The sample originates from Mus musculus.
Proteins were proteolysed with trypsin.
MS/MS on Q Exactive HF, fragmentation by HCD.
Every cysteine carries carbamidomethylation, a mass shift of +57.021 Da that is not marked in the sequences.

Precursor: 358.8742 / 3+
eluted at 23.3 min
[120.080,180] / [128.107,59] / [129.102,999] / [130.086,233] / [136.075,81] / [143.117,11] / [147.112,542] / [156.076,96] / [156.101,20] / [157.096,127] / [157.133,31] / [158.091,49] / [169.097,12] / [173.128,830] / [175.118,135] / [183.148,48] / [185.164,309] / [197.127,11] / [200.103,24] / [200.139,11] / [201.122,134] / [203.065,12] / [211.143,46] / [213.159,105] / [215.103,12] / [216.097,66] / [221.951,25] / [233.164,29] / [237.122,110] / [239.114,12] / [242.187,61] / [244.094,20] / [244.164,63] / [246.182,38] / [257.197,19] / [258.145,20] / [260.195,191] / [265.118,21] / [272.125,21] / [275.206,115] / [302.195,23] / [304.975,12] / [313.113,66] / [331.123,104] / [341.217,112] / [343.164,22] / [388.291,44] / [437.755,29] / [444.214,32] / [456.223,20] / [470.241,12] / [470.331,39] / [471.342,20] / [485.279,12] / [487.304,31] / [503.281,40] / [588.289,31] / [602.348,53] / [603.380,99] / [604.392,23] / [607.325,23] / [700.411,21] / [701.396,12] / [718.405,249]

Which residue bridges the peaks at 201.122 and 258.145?
The interval measures 57.023 and matches glycine (G), residue mass 57.021.

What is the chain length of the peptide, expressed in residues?
Residues: 10.

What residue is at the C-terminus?
Lysine, i.e. K.

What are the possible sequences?
SLGVDSQIKK - near certain, 99%

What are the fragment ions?
129.102: y1-H2O
130.086: y1-NH3
147.112: y1
173.128: a2
201.122: b2
257.197: y2-H2O
258.145: b3
272.125: internal GVD
275.206: y2
302.195: y5(2+)
313.113: internal DSQ-H2O
331.123: internal DSQ
388.291: y3
437.755: y8(2+)
603.380: y5
718.405: y6

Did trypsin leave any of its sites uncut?
1 left uncut: after K9.

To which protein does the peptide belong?
Phospholipase A-2-activating protein (Plaa, P27612), residues 764 to 773.